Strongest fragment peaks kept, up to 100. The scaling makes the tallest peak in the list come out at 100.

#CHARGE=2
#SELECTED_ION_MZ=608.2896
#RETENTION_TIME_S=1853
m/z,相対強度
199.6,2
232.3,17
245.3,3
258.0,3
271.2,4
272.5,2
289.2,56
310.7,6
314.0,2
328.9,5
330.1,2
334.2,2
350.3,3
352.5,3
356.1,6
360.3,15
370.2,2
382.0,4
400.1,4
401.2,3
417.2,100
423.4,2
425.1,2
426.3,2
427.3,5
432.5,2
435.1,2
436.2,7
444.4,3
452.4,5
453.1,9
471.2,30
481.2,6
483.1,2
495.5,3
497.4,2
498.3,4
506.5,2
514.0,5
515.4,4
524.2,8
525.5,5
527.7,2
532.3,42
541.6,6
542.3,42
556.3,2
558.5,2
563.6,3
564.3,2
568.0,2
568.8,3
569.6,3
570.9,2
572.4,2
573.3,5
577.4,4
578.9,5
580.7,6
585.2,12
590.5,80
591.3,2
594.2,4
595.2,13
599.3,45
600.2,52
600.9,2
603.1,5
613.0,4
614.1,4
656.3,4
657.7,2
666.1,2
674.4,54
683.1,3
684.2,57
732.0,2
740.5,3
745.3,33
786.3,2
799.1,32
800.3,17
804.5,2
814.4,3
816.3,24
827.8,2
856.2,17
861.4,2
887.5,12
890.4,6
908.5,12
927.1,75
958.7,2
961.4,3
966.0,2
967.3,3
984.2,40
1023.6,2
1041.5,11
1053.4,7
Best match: DAAAAAAAADGAGGR (confidence 0.99)
Elemental formula: C47H78N18O20
Matched intensity: 61%
Backbone bonds with an ion: 11 of 14
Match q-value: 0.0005
Measured neutral mass: 1214.565 Da
Peak annotations: y2 at 232.3, b3 at 258.0, y3-H2O at 271.2, y3 at 289.2, y4 at 360.3, y5 at 417.2, b6-H2O at 453.1, b6 at 471.2, b7-H2O at 524.2, y6 at 532.3, b7 at 542.3, y7-H2O or a8 at 585.2, b8-H2O at 595.2, p-H2O^2+ at 599.3, p-NH3^2+ at 600.2, y8 at 674.4, b9 at 684.2, y9 at 745.3, y10 at 816.3, b11 at 856.2, y11 at 887.5, b13 at 984.2, b14 at 1041.5

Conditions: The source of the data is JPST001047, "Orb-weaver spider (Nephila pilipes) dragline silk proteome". The sample was prepared from Nephila pilipes. Conditions of this sample: material: dragline silk. Proteolysis was carried out with trypsin. MS/MS acquired on LTQ Orbitrap. Fragment tolerance: 0.5 m/z.